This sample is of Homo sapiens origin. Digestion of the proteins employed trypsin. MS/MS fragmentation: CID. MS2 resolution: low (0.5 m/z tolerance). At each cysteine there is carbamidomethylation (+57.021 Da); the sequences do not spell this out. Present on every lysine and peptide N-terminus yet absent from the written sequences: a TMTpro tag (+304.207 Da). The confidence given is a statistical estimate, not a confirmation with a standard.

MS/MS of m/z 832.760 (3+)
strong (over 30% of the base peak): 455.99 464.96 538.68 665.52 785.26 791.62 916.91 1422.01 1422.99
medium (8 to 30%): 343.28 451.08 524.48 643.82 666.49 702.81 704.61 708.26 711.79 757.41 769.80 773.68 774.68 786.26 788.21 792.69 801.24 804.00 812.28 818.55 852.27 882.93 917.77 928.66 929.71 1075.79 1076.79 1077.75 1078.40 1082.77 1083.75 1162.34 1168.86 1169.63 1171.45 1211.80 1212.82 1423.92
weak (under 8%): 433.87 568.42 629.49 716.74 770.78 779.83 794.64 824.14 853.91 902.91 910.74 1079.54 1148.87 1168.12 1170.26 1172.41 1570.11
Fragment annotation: 343.28 y_3+ +PAR; 568.42 y_5+ +PQ; 665.52 y_6+ +P; 794.64 y_7+ +E; 1082.77 y_9+ +CQ; 1211.80 y_10+ +E; 1422.01 y_12+ +PI; 711.79 y_12++; 785.26 y_13++ +F; 704.61 b_4+; 791.62 b_5+ +S; 928.66 b_6+ +H; 464.96 b_6++; 1075.79 b_7+ +F; 538.68 b_7++; 643.82 b_9++ +PI; 708.26 b_10++ +E; 788.21 b_11++ +C; 852.27 b_12++ +Q; 916.91 b_13++ +E; 773.68 b_5-H2O+; 910.74 b_6-H2O+; 666.49 y_6+ isotope; 774.68 b_5-H2O+ isotope; 792.69 b_5+ isotope; 929.71 b_6+ isotope; 1076.79 b_7+ isotope; 1083.75 y_9+ isotope; 1212.82 y_10+ isotope; 1422.99 y_12+ isotope
Assignment: ANTLSHFPIECQEPPQPAR
Est. probability: 0.99
Also possible: none in contention
Calculated mass: 2495.2552 Da; Intensity explained: 66%; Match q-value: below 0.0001; Protein: TBC1 domain family member 1 (TBC1D1, Q86TI0); Residues: 594-612; Taxon: Homo sapiens; Observed mass: 2495.258 Da; Residues whose order the peaks leave open: A1-L4, P8-I9, P15-Q16, P17-R19